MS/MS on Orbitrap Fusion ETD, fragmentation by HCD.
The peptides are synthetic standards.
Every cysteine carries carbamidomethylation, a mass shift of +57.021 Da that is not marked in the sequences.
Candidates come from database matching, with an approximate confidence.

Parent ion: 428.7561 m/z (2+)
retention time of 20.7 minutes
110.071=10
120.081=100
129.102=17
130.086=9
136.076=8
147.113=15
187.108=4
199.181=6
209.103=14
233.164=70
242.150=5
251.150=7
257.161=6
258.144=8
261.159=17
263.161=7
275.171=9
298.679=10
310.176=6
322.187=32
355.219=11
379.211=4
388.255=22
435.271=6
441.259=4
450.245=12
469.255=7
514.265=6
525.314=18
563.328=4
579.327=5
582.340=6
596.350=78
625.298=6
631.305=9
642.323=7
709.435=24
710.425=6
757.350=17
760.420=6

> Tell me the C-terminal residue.
That is lysine (K).

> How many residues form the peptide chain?
Residue count: 7.

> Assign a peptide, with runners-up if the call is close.
FLAHIQK
Estimated probability: 99%
Not ruled out: none found

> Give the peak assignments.
147.113 is y1; 275.171 is y2; 388.255 is y3; 525.314 is y4; 263.161 is y4(2+); 596.350 is y5; 298.679 is y5(2+); 709.435 is y6; 355.219 is y6(2+); 261.159 is b2; 469.255 is b4; 582.340 is b5; 129.102 is y1-H2O; 130.086 is y1-NH3; 257.161 is y2-H2O; 258.144 is y2-NH3; 579.327 is y5-NH3; 233.164 is a2; 441.259 is a4; 209.103 is int AH; 242.150 is int IQ; 251.150 is int HI; 322.187 is int LAH; 379.211 is int HIQ; 435.271 is int LAHI; 450.245 is int AHIQ; 110.071 is imm(H); 120.081 is imm(F)

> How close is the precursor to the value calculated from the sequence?
Against the calculated m/z of 428.7556, the error is +1.1 ppm.

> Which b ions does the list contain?
b2, b4 and b5.